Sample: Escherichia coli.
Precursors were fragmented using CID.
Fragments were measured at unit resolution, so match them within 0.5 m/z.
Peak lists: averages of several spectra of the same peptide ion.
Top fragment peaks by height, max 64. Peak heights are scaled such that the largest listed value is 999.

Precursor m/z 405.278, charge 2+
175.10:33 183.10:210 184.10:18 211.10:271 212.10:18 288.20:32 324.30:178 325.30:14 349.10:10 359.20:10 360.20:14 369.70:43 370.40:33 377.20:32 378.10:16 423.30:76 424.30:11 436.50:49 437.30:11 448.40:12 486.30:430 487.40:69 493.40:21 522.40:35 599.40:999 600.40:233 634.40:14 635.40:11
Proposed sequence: E[Glu->pyro-Glu]VLILLK 85%
Modifications: cyclisation to pyroglutamate on E1 | Calculated monoisotopic mass: 808.5422 Da | Intensity explained: 83% | Bonds covered: 2 of 6 | From protein: DNA-binding transcriptional dual regulator ModE (modE, P0A9G8) | Protein positions: 177-183 | Species: Escherichia coli | Stretches of unproven order: E1-V2, I4-K7
Fragment ions: 486.30 y4, 599.40 y5 +L, 211.10 b2 +E[Glu->pyro-Glu]V, 324.30 b3 +L, 183.10 a2, 522.40 a5, 487.40 y4 isotope, 600.40 y5 isotope